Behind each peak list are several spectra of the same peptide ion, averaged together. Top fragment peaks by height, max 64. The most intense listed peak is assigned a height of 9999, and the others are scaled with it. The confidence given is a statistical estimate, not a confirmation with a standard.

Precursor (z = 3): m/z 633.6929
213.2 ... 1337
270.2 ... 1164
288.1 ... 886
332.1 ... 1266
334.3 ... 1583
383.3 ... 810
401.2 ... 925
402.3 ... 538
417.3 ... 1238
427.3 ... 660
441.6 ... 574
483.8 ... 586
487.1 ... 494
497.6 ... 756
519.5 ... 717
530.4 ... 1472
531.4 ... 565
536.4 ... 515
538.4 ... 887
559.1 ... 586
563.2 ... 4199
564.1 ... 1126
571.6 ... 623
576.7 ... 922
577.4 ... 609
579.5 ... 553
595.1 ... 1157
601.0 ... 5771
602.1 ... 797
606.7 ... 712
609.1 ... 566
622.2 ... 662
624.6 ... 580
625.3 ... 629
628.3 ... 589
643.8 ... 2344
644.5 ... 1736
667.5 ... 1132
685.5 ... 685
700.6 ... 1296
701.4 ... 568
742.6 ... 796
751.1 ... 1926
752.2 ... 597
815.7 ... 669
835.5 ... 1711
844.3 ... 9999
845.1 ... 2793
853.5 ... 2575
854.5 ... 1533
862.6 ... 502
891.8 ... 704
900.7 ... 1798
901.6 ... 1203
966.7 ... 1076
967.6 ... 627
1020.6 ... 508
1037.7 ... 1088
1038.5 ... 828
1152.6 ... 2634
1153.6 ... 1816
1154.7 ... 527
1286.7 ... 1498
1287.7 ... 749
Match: VL[Label:13C(6)]GETIKDALGEHILER, near certain
Mods: a heavy SILAC label on L2
Calculated monoisotopic mass: 1898.0569 Da
Explained intensity: 39%
From protein: Phosphoenolpyruvate carboxylase (ppc, P00864)
What each peak is:
213.2 ... 1337 "?"
270.2 ... 1164 "?"
288.1 ... 886 "?"
332.1 ... 1266 "?"
334.3 ... 1583 "y5++"
383.3 ... 810 "?"
401.2 ... 925 "?"
402.3 ... 538 "?"
417.3 ... 1238 "y3"
427.3 ... 660 "y7++"
441.6 ... 574 "?"
483.8 ... 586 "y8++"
487.1 ... 494 "?"
497.6 ... 756 "?"
519.5 ... 717 "y9++"
530.4 ... 1472 "y4"
531.4 ... 565 "y4 13C"
536.4 ... 515 "?"
538.4 ... 887 "?"
559.1 ... 586 "?"
563.2 ... 4199 "?"
564.1 ... 1126 "?"
571.6 ... 623 "?"
576.7 ... 922 "y10++"
577.4 ... 609 "?"
579.5 ... 553 "?"
595.1 ... 1157 "?"
601.0 ... 5771 "y16+++"
602.1 ... 797 "?"
606.7 ... 712 "?"
609.1 ... 566 "?"
622.2 ... 662 "?"
624.6 ... 580 "?"
625.3 ... 629 "?"
628.3 ... 589 "?"
643.8 ... 2344 "?"
644.5 ... 1736 "?"
667.5 ... 1132 "y5"
685.5 ... 685 "b13++"
700.6 ... 1296 "?"
701.4 ... 568 "?"
742.6 ... 796 "?"
751.1 ... 1926 "?"
752.2 ... 597 "?"
815.7 ... 669 "?"
835.5 ... 1711 "y7-H2O"
844.3 ... 9999 "?"
845.1 ... 2793 "?"
853.5 ... 2575 "y7"
854.5 ... 1533 "y7 13C"
862.6 ... 502 "b8"
891.8 ... 704 "?"
900.7 ... 1798 "y16++"
901.6 ... 1203 "?"
966.7 ... 1076 "y8"
967.6 ... 627 "y8 13C"
1020.6 ... 508 "y9-NH3"
1037.7 ... 1088 "y9"
1038.5 ... 828 "y9 13C"
1152.6 ... 2634 "y10"
1153.6 ... 1816 "y10 13C"
1154.7 ... 527 "?"
1286.7 ... 1498 "?"
1287.7 ... 749 "?"

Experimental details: Species of origin: Escherichia coli. The peptide ions were fragmented by HCD. Fragment m/z values are accurate only to about 0.5.